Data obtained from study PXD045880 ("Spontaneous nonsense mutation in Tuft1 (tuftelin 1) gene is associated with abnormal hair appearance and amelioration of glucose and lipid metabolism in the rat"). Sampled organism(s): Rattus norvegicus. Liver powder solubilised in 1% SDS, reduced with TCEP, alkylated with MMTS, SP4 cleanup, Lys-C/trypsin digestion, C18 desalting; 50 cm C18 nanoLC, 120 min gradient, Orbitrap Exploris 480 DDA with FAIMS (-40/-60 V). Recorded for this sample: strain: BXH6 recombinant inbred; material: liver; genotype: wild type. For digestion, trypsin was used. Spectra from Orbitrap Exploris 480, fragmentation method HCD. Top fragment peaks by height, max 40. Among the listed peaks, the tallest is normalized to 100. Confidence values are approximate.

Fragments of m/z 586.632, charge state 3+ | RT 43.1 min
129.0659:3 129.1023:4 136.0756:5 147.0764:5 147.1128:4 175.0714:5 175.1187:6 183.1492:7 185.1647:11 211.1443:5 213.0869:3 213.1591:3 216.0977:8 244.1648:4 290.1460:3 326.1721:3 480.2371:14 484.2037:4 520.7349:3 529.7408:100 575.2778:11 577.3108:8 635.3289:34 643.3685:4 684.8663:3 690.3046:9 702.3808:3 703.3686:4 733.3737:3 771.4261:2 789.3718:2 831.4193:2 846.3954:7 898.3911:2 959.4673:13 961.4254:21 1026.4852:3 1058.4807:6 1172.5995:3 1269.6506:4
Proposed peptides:
#1 SSSQVPPMLQDTDKPK | high, 99%
Modified residues: none
Formula: C74H124N20O27S
Calculated mass: 1756.8665 Da
Share of listed intensity explained: 21%
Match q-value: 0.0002
Species: Rattus norvegicus
Observed mass: 1756.874 Da
Explained peaks:
129.0659 3 unassigned
129.1023 4 y1-H2O
136.0756 5 unassigned
147.0764 5 a2
147.1128 4 y1
175.0714 5 b2
175.1187 6 unassigned
183.1492 7 unassigned
185.1647 11 unassigned
211.1443 5 unassigned
213.0869 3 unassigned
213.1591 3 unassigned
216.0977 8 unassigned
244.1648 4 y2
290.1460 3 unassigned
326.1721 3 unassigned
480.2371 14 unassigned
484.2037 4 unassigned
520.7349 3 unassigned
529.7408 100 unassigned
575.2778 11 unassigned
577.3108 8 unassigned
635.3289 34 y11++
643.3685 4 unassigned
684.8663 3 y12++
690.3046 9 unassigned
702.3808 3 unassigned
703.3686 4 y6
733.3737 3 unassigned
771.4261 2 unassigned
789.3718 2 unassigned
831.4193 2 y7
846.3954 7 unassigned
898.3911 2 unassigned
959.4673 13 unassigned
961.4254 21 unassigned
1026.4852 3 unassigned
1058.4807 6 unassigned
1172.5995 3 y10
1269.6506 4 y11